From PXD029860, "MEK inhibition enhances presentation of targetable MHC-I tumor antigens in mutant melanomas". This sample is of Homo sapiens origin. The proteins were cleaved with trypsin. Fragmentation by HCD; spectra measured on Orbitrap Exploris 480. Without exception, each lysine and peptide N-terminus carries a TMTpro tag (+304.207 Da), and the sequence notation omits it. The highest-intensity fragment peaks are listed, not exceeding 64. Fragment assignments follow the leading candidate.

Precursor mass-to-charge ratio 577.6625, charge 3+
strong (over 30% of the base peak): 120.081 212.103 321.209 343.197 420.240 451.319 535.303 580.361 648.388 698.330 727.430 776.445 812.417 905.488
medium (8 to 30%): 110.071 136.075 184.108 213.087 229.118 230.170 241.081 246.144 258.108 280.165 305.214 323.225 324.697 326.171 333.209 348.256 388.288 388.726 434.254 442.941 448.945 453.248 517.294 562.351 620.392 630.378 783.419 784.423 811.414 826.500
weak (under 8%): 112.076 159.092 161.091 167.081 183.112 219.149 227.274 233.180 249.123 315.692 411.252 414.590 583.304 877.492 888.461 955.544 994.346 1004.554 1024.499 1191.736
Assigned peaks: 451.319 -> y(1) | 580.361 -> y(2) | 727.430 -> y(3) | 826.500 -> y(4) | 955.544 -> y(5) | 434.254 -> b(1) | 535.303 -> b(2) | 648.388 -> b(3) | 776.445 -> b(4) | 905.488 -> b(5) | 1004.554 -> b(6) | 562.351 -> y(2)-18 | 517.294 -> b(2)-18 | 630.378 -> b(3)-18 | 888.461 -> b(5)-17 | 620.392 -> a(3) | 877.492 -> a(5) | 229.118 -> int. EV | 258.108 -> int. QE | 343.197 -> int. TLQ | 120.081 -> immonium F | 305.214 -> whole tag
Leading candidate: ETLQEVFEK (very strong, 99%)
Formula: C66[13C]14H129N13[15N]4O24; Error: -5.2 ppm; Share of listed intensity explained: 52%; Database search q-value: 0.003; From protein: Nucleolin (NCL, P19338); Taxon: Homo sapiens; Specificity: one end was not made by the enzyme